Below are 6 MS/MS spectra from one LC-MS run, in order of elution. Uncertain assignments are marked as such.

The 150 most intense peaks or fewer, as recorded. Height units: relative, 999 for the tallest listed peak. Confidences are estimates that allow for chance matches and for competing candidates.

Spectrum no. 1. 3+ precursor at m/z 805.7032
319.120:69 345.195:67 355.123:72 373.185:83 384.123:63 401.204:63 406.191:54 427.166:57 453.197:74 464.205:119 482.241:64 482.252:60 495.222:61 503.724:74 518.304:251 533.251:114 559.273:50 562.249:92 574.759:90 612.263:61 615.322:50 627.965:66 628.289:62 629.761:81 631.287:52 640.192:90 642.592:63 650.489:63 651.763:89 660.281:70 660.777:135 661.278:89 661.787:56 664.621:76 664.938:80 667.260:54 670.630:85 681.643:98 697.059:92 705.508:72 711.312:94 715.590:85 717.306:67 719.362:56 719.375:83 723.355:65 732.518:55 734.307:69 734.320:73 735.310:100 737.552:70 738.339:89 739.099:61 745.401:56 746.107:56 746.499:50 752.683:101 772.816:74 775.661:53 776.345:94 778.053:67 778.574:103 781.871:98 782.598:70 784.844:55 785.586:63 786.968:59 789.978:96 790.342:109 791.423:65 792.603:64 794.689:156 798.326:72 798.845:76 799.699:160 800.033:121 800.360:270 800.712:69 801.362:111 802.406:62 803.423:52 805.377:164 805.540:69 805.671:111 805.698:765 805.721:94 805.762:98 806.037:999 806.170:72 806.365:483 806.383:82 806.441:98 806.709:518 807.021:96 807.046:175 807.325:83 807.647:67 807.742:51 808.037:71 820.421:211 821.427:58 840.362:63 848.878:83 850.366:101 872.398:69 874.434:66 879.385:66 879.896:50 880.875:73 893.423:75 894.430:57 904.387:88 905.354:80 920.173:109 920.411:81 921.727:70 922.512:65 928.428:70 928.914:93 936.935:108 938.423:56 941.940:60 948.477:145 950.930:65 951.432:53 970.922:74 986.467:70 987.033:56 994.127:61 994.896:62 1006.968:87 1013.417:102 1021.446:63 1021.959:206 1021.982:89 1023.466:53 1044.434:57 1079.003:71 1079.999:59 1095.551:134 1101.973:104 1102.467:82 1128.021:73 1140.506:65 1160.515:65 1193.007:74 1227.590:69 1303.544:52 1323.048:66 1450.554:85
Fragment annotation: 518.304 y4; 719.375 y6; 820.421 y7; 948.477 y8; 1095.551 y9; 893.423 y14++; 936.935 y15++; 986.467 y16++; 1021.982 y17++; 1079.003 y18++; 904.387 b8; 660.777 b11++; 734.320 b12++; 798.326 b13++; 848.878 b14++; 615.322 y5-NH3; 802.406 y7-H2O; 928.428 y15-NH3++; 355.123 b3-H2O; 612.263 b6-H2O; 1303.544 b11-NH3; 651.763 b11-H2O++; 840.362 b14-NH3++; 799.699 parent-H2O+++; 805.698 parent+++; 562.249 HHTW internal; 661.278 b11++ isotope; 800.033 parent-H2O+++ isotope; 800.360 parent-H2O+++ 2nd isotope; 806.037 parent+++ isotope; 806.365 parent+++ 2nd isotope; 821.427 y7 isotope
Ranked matches:
1) Q(deam)ENAVSHHTWEFQTSNPVFR, 0.65
2) QEN(deam)AVSHHTWEFQTSNPVFR, 0.25
3) QENAVSHHTWEFQTSNPVFR as its M+1 isotope, 0.05

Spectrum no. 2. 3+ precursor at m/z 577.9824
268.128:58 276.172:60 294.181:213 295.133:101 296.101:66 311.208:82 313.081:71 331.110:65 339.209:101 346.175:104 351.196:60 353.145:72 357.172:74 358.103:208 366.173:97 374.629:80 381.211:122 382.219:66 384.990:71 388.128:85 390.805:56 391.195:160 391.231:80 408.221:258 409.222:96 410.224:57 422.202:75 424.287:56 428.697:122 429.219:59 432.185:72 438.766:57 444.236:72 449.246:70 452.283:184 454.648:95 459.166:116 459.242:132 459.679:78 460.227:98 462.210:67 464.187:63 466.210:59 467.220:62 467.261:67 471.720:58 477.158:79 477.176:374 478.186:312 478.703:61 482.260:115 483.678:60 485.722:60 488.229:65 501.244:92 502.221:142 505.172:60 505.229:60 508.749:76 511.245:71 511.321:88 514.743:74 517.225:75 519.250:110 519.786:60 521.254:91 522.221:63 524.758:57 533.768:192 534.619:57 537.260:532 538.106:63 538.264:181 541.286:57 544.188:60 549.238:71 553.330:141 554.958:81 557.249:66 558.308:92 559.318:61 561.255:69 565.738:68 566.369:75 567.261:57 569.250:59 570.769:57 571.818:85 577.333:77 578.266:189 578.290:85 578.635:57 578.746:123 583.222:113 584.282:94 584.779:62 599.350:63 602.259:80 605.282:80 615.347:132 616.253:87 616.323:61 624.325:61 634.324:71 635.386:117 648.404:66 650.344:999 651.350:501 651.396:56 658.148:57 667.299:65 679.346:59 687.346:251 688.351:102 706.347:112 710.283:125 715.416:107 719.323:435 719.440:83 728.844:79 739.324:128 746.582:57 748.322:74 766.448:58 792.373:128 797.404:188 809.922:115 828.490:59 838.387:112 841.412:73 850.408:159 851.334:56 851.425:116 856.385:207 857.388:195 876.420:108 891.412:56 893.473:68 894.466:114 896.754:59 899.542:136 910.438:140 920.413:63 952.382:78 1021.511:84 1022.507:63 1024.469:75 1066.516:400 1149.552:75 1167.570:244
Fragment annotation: 719.323 y5; 856.385 y6; 428.697 y6++; 1066.516 y8; 533.768 y8++; 1167.570 y9; 584.282 y9++; 809.922 y14++; 452.283 b5; 571.818 b11++; 838.387 y6-H2O; 524.758 y8-H2O++; 1149.552 y9-H2O; 648.404 b7-H2O; 424.287 a5; 584.779 y9++ isotope; 857.388 y6 isotope
Ranked matches:
1) IVS(-h2o)GIITPIHEQWEK, 0.85
2) something unlisted, 0.15
Matched intensity: 16% | Cleavages seen: 7 of 14

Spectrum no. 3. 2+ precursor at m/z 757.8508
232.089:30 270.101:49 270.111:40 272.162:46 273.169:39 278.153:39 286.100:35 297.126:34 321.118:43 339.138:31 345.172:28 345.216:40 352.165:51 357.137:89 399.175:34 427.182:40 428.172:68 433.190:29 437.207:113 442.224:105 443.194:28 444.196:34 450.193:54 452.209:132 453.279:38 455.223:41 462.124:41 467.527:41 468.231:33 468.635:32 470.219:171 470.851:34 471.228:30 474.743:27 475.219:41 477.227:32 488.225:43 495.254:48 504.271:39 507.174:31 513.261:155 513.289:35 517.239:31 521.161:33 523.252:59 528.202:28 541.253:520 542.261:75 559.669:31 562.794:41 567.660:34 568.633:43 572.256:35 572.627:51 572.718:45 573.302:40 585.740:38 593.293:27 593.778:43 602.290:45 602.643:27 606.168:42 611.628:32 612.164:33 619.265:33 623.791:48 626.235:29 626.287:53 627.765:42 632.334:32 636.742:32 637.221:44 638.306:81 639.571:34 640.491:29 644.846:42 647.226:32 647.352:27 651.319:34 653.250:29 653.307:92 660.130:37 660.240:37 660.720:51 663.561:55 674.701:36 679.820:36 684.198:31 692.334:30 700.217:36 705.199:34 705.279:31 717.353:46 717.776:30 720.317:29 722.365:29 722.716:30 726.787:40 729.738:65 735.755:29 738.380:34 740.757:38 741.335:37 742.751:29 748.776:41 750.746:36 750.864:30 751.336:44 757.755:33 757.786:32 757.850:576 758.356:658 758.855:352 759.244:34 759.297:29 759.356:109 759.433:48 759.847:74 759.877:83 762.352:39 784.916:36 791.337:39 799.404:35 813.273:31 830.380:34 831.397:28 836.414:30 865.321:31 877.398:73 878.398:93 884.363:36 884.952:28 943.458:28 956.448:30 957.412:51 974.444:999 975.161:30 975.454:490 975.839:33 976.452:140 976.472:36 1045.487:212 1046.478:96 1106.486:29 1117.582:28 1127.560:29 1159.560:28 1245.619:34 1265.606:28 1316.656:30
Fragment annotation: 437.207 y3; 651.319 y5; 877.398 y7; 974.444 y8; 1045.487 y9; 523.252 y9++; 1245.619 y11; 270.111 b3; 357.137 b4; 470.219 b5; 541.253 b6; 638.306 b7; 762.352 y6-H2O; 956.448 y8-H2O; 957.412 y8-NH3; 452.209 b5-H2O; 717.353 b8-H2O; 442.224 a5; 513.261 a6; 757.850 parent++; 542.261 b6 isotope; 758.356 parent++ isotope; 758.855 parent++ 2nd isotope; 759.356 parent++ 3rd isotope; 975.454 y8 isotope; 976.452 y8 2nd isotope
Ranked matches:
1) PGDSLAPPEVDFDR, 0.99
Matched intensity: 53% | Cleavages seen: 7 of 13

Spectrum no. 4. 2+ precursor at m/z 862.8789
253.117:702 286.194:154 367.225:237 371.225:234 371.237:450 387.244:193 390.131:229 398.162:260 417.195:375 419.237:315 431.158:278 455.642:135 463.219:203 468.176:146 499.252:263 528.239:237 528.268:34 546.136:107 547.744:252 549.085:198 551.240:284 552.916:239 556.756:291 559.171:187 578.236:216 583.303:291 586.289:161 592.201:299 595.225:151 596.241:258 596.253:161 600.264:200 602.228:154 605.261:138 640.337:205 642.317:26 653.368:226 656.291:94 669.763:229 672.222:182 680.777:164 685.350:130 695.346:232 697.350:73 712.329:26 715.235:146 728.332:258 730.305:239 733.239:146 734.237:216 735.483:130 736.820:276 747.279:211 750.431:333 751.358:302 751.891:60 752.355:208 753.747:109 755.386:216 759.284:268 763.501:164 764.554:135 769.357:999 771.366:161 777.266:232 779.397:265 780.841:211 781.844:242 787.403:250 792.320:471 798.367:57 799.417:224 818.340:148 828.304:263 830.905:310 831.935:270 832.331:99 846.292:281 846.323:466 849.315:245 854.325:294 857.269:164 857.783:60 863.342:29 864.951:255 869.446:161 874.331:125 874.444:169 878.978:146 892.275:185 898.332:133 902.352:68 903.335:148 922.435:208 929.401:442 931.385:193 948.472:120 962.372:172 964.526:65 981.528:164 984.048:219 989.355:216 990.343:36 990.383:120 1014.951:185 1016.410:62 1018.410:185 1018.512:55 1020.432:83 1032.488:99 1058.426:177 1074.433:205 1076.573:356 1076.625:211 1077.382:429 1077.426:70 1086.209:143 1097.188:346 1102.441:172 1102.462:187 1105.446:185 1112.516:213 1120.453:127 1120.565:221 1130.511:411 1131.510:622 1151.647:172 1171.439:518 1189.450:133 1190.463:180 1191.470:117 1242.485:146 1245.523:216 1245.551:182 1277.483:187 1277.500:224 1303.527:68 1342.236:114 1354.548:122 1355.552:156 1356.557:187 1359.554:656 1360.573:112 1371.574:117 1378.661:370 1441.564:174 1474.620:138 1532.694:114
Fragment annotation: 253.117 y2; 596.253 y5; 1354.548 y12; 1441.564 y13; 371.225 b4; 583.303 b6; 640.337 b7; 769.357 b8; 929.401 b9; 1016.410 b10; 1359.554 b13; 463.219 y4-H2O; 578.236 y5-H2O; 751.358 b8-H2O; 752.355 b8-H2O isotope; 1355.552 y12 isotope; 1356.557 y12 2nd isotope
Ranked matches:
1) AVISPDGEC(cam)SIDDLSF, 0.99
Matched intensity: 17% | Cleavages seen: 10 of 15

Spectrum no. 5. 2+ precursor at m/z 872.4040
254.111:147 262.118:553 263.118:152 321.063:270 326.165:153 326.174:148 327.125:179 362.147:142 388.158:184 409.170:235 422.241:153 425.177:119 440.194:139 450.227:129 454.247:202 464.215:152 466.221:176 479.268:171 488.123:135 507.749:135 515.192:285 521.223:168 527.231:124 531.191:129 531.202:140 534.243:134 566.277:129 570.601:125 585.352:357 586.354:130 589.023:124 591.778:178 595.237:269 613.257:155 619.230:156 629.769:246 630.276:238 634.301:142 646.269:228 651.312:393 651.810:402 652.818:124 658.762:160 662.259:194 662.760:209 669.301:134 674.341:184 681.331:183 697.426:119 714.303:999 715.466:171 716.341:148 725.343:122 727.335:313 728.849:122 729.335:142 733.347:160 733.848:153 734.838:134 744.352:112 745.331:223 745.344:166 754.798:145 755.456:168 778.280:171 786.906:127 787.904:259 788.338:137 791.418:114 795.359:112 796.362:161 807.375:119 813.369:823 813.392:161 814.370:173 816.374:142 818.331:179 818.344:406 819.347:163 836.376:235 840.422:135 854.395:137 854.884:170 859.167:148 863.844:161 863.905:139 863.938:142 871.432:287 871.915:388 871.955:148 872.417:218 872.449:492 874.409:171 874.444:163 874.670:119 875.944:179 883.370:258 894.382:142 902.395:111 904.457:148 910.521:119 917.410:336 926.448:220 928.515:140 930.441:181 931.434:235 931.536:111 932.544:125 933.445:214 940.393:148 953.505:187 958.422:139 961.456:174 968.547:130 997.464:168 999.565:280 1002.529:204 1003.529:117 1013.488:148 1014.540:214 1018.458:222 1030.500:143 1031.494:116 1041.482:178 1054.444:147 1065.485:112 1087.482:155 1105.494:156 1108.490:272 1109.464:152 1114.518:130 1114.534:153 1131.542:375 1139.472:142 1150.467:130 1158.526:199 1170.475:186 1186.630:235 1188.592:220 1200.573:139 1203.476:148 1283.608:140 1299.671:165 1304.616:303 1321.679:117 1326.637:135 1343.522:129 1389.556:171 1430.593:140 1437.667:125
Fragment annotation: 262.118 y2; 425.177 y3; 613.257 y5; 714.303 y6; 813.369 y7; 926.448 y8; 1430.593 y12; 818.344 b7; 931.434 b8; 1030.500 b9; 1131.542 b10; 595.237 y5-H2O; 795.359 y7-H2O; 1200.573 b11-H2O; 409.170 STYG internal; 531.202 PC(cam)C(cam)I internal; 263.118 y2 isotope; 814.370 y7 isotope; 819.347 b7 isotope
Ranked matches:
1) LVTSPC(cam)C(cam)IVTSTYGW, 0.75
2) something unlisted, 0.25

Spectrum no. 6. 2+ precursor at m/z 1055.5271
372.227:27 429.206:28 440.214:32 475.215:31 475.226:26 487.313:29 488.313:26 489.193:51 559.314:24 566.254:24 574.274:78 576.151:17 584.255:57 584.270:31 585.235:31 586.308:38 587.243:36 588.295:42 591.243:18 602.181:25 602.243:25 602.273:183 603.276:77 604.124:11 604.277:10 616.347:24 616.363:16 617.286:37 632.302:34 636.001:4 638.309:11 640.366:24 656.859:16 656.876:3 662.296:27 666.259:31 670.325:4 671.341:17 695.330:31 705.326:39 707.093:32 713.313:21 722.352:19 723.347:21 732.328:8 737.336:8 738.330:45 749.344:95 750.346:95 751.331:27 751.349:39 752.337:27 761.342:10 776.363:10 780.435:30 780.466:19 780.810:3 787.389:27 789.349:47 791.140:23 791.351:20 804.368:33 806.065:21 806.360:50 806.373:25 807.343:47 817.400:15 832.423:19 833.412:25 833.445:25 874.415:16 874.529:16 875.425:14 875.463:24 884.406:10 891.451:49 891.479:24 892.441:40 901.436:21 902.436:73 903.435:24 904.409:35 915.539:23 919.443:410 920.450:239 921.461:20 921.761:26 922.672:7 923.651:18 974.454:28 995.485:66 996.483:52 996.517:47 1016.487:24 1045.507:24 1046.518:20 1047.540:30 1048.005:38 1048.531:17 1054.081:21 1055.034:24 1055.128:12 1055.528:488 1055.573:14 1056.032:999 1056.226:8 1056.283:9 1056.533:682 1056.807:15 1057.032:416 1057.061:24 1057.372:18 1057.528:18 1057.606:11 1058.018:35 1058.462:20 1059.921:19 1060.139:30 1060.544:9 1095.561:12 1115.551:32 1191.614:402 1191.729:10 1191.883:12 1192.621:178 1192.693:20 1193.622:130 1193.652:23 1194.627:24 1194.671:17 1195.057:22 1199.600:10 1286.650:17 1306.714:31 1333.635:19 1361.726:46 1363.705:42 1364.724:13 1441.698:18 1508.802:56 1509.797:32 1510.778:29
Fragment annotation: 487.313 y4; 616.363 y5; 995.485 y8; 1191.614 y10; 1361.726 y12; 1508.802 y13; 875.463 y15++; 489.193 b5; 602.273 b6; 749.344 b7; 806.373 b8; 919.443 b9; 1016.487 b10; 1115.551 b11; 584.270 b6-H2O; 732.328 b7-NH3; 789.349 b8-NH3; 901.436 b9-H2O; 902.436 b9-NH3; 1199.600 b12-NH3; 574.274 a6; 891.451 a9; 1055.528 parent++; 603.276 b6 isotope; 604.277 b6 2nd isotope; 903.435 b9-NH3 isotope; 920.450 b9 isotope; 921.461 b9 2nd isotope; 996.483 y8 isotope; 1056.032 parent++ isotope; 1056.533 parent++ 2nd isotope; 1057.032 parent++ 3rd isotope; 1192.621 y10 isotope; 1193.622 y10 2nd isotope; 1194.627 y10 3rd isotope; 1509.797 y13 isotope
Ranked matches:
1) SSGEQLFGLPVTDYEVLQK, 0.99
Matched intensity: 67% | Cleavages seen: 10 of 18

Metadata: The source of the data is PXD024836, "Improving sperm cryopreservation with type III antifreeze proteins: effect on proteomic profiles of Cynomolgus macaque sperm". Sample details: organism: Macaca fascicularis; material: sperm. Enzyme used for proteolysis: trypsin. The spectra were recorded on timsTOF Pro.